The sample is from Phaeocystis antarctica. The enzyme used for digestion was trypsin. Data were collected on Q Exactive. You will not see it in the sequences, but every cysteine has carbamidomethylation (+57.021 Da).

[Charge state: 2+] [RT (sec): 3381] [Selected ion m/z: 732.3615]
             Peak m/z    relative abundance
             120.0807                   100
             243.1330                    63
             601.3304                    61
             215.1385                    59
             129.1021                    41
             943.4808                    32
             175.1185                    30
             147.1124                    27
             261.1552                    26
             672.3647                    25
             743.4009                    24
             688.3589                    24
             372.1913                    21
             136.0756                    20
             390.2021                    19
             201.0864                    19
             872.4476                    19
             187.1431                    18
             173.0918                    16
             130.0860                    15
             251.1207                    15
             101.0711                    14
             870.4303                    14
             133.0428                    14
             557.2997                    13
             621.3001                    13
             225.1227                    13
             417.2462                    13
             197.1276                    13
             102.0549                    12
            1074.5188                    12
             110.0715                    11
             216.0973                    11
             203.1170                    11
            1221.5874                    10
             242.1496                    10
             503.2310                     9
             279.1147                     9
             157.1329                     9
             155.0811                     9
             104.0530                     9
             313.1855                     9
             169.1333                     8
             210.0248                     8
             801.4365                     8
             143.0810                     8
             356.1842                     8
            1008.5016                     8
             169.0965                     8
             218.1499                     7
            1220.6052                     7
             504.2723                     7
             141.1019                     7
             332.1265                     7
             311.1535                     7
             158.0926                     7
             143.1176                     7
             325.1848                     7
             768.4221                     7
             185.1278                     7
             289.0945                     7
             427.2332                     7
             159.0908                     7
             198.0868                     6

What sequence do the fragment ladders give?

The precursor ion (m/z 732.3615, charge 2+) has a neutral mass of 1462.708 Da.

y ladder, starting at 19.018 for water plus a proton, read from the C-terminus:
y1 147.1124: +128.0946 = K
y(n) 261.1552: +114.0428 = tentatively N, or G + G
y(n) 417.2462: +156.0910 = a gap that may be R, or G + V (this step gives no order)
y(n) 504.2723: +87.0261 = S
y(n) 601.3304: +97.0581 = P
y(n) 672.3647: +71.0343 = A
y(n) 743.4009: +71.0362 = A
y(n) 872.4476: +129.0467 = E
y(n) 943.4808: +71.0332 = A
y(n) 1074.5188: +131.0380 = M
y(n) 1221.5874: +147.0686 = F
Step from the last y ion to MH+: 242.13 = a gap that may be E + L/I, or K + N (this step gives no order)

b ions in order from the N-terminus, measured from a proton (1.007):
b2 243.1330: +242.1257 = a gap that may be E + L/I, or K + N (this step gives no order)
b3 390.2021: +147.0691 = F

Reading, N- to C-terminus: [gap 242.1257]FMAEAAPS[gap 156.0910][gap 114.0428]K (unresolved stretches are given as masses).

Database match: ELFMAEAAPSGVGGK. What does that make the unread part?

242.1257 = EL (calculated 242.127)
156.0910 = GV (calculated 156.090)
114.0428 = GG (calculated 114.043)
Whole peptide: calculated 1462.713 Da, measured 1462.708.

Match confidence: 99%
Annotated peaks: [(102.0549, "a1"), (104.0530, "immonium M"), (120.0807, "immonium F"), (129.1021, "y1-H2O"), (130.0860, "y1-NH3"), (141.1019, "int(AP-CO)"), (143.0810, "int(AA)"), (147.1124, "y1"), (169.0965, "int(AP)"), (173.0918, "int(AE-CO)"), (201.0864, "int(AE)"), (215.1385, "a2"), (225.1227, "b2-H2O"), (243.1330, "b2"), (251.1207, "int(FM-CO)"), (261.1552, "y3"), (279.1147, "int(FM)"), (332.1265, "int(MAE)"), (372.1913, "b3-H2O"), (390.2021, "b3"), (417.2462, "y5"), (503.2310, "b4-H2O"), (504.2723, "y6"), (601.3304, "y7"), (672.3647, "y8"), (743.4009, "y9"), (872.4476, "y10"), (943.4808, "y11"), (1074.5188, "y12"), (1221.5874, "y13")]